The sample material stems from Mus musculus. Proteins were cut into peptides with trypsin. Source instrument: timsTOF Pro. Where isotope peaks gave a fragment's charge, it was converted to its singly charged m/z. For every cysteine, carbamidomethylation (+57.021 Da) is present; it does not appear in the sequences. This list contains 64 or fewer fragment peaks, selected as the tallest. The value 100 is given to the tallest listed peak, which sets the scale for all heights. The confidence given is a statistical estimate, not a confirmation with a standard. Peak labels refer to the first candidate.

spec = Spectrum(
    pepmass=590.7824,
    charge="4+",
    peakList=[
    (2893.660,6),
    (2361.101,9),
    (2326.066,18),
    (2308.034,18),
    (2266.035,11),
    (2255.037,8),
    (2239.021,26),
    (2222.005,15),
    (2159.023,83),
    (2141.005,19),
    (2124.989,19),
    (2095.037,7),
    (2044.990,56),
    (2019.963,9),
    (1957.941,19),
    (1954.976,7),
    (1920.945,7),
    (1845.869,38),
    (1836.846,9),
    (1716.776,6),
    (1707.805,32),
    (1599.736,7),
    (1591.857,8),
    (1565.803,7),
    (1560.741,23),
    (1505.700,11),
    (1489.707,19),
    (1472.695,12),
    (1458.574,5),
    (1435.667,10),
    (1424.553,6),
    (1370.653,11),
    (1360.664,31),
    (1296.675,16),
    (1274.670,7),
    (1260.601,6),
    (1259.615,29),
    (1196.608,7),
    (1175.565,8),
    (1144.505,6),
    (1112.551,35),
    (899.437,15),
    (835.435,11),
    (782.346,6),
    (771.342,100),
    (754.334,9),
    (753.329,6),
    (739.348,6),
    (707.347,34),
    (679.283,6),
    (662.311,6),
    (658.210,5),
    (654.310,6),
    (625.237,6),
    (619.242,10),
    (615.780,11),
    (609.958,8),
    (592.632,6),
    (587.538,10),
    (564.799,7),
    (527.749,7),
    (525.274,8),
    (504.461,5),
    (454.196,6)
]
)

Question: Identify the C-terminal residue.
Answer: It is lysine (K).

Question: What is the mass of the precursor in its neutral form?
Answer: Multiplying (m/z − 1.00728) by 4 gives a neutral mass of 2359.100 Da.

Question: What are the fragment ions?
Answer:
615.78 → b(11)-H2O++
625.24 → internal PQDM(ox)H
707.35 → y(6)-CH4SO+
753.33 → y(6)-H2O+
771.34 → y(6)+
835.44 → y(7)-CH4SO+
899.44 → y(7)+
1112.55 → y(9)+
1259.62 → y(10)+
1360.66 → y(11)+
1489.71 → y(12)+
1560.74 → y(13)+
1707.81 → y(14)+
1957.94 → y(16)+
2044.99 → y(17)+
2095.04 → y(18)-CH4SO+
2141.01 → y(18)-H2O+
2159.02 → y(18)+

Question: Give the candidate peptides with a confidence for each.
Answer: SNNSLHFAETFNVKPQDM(ox)HK
Match probability: 99%
Other candidates: nothing close

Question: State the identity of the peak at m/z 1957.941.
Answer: It is y(16)+ at m/z 1957.941: the last 16 residues (LHFAETFNVKPQDMHK), charge 1+.

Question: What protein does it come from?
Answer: HAUS augmin-like complex, subunit 6 (Haus6, Q6NV99), residues 144 to 163 (not unique: other genes encoding it, 1).